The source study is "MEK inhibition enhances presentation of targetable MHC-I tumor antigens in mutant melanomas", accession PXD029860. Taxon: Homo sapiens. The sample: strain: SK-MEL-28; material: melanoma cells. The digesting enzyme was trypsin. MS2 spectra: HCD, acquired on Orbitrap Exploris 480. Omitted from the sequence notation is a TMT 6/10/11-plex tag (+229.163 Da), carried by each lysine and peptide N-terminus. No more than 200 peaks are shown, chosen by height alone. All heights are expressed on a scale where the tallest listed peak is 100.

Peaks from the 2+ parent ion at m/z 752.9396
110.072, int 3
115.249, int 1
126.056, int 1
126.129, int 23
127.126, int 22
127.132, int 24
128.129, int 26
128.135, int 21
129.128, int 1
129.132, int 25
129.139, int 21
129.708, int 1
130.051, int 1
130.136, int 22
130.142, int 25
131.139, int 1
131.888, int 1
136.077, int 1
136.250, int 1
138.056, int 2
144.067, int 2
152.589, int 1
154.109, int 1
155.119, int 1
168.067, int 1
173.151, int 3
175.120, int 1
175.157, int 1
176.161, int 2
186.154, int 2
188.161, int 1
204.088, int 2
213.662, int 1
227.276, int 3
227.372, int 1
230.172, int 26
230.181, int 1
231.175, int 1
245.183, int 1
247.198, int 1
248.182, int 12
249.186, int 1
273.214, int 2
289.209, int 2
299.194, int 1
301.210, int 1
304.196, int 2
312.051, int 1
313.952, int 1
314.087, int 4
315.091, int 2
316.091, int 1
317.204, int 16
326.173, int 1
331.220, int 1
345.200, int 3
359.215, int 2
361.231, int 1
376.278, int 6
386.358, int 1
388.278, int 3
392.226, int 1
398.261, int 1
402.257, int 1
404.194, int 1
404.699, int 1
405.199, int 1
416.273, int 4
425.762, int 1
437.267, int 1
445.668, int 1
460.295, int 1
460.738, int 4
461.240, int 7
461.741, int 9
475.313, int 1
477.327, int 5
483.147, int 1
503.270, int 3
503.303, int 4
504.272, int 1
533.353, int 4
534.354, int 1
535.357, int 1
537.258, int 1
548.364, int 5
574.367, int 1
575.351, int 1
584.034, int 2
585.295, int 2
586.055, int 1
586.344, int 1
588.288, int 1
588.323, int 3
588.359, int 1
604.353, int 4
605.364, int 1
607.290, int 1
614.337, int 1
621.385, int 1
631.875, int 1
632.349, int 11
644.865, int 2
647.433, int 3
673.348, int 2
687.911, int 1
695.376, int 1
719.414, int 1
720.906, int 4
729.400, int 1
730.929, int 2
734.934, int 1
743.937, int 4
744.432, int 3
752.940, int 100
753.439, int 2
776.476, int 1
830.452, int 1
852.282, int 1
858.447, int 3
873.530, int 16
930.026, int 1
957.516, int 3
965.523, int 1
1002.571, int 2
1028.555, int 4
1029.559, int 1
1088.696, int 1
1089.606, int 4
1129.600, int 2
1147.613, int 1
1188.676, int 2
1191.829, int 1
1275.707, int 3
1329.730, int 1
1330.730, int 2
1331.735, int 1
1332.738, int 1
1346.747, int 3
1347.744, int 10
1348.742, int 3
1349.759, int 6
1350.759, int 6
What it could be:
- SVSEPEVATK (prob. 99%)
Chemical formula: C60[13C]8H115N13[15N]2O22
Precursor mass error: +6.4 ppm
Matched intensity: 72%
Bonds covered: 9 of 9
Observed mass: 1503.865 Da
Peptide ends: one end was not made by the enzyme
Interpreted peaks: 376.278 y1 +K, 477.327 y2 +T, 548.364 y3 +A, 647.433 y4 +V, 776.476 y5 +E, 873.530 y6 +P, 437.267 y6^2, 1002.571 y7 +E, 1089.606 y8 +S, 1188.676 y9 +V, 317.204 b1 +S, 416.273 b2 +V, 503.303 b3 +S, 632.349 b4 +E, 729.400 b5 +P, 858.447 b6 +E, 957.516 b7 +V, 1028.555 b8 +A, 1129.600 b9 +T, 460.295 y2-NH3, 398.261 b2-H2O, 614.337 b4-H2O, 289.209 a1, 388.278 a2, 475.313 a3, 604.353 a4, 830.452 a6, 743.937 precursor-H2O^2, 752.940 precursor^2, 326.173 int. PEV, 230.172 whole tag, 126.129 tag reporter, 127.126 tag reporter, 127.132 tag reporter, 128.129 tag reporter, 128.135 tag reporter, 129.128 tag reporter, 129.132 tag reporter, 129.139 tag reporter, 130.136 tag reporter, 130.142 tag reporter, 131.139 tag reporter, 231.175 whole tag isotope, 744.432 precursor-H2O^2 isotope, 753.439 precursor^2 isotope, 1029.559 b8 isotope